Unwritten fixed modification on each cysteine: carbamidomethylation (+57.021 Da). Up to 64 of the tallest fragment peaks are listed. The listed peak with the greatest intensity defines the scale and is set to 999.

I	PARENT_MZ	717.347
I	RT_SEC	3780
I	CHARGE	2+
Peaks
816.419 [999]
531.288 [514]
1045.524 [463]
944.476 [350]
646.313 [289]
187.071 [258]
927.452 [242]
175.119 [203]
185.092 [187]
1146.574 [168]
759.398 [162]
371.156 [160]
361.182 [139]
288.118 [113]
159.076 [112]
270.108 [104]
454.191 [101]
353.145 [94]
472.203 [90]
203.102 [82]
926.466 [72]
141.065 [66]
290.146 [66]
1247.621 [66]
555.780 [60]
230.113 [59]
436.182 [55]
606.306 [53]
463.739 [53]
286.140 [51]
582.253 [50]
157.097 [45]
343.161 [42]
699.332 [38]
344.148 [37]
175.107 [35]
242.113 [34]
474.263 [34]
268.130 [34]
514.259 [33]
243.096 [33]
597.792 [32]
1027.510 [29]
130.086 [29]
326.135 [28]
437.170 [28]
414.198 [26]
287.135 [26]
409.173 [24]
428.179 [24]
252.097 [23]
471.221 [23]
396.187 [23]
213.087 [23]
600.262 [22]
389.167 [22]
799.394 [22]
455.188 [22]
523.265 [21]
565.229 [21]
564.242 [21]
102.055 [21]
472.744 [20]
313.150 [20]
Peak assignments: 175.119 is y1, 290.146 is y2, 361.182 is y3, 474.263 is y4, 531.288 is y5, 646.313 is y6, 759.398 is y7, 816.419 is y8, 944.476 is y9, 472.744 is y9^2, 1045.524 is y10, 523.265 is y10^2, 1146.574 is y11, 1247.621 is y12, 187.071 is b2, 288.118 is b3, 389.167 is b4, 514.259 is y5-NH3, 799.394 is y8-NH3, 926.466 is y9-H2O, 927.452 is y9-NH3, 463.739 is y9-H2O^2, 1027.510 is y10-H2O, 270.108 is b3-H2O, 371.156 is b4-H2O, 472.203 is b5-H2O, 600.262 is b6-H2O, 159.076 is a2, 175.107 is internal TT-CO, 185.092 is internal TT-H2O, 203.102 is internal TT, 230.113 is internal TQ, 286.140 is internal GLD, 287.135 is internal TQG, 343.161 is internal GLDG, 414.198 is internal QGLD, 102.055 is E immonium
Candidate peptides: {"GETTTQGLDGLADR": "confident, 99%"}
Chemical formula: C57H96N18O25
Theoretical neutral mass: 1432.6794 Da
Cleavages seen: 12 of 13
Protein: Fructose-bisphosphate aldolase (CHLRE_01g006950v5, A8JCY4)
Protein positions: 145-158
Taxon: Chlamydomonas reinhardtii
Precursor neutral mass: 1432.679 Da
Order not shown by the fragments: G1-E2

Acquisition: Taxonomy: Chlamydomonas reinhardtii. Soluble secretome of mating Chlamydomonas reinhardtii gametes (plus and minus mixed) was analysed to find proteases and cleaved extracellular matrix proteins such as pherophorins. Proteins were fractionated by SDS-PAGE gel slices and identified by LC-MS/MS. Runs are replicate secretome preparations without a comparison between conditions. Sample details: material: soluble secretome of mating gametes; extract: SDS-PAGE gel slice, tryptic digest. The protease used was trypsin. The instrument used was Orbitrap Fusion.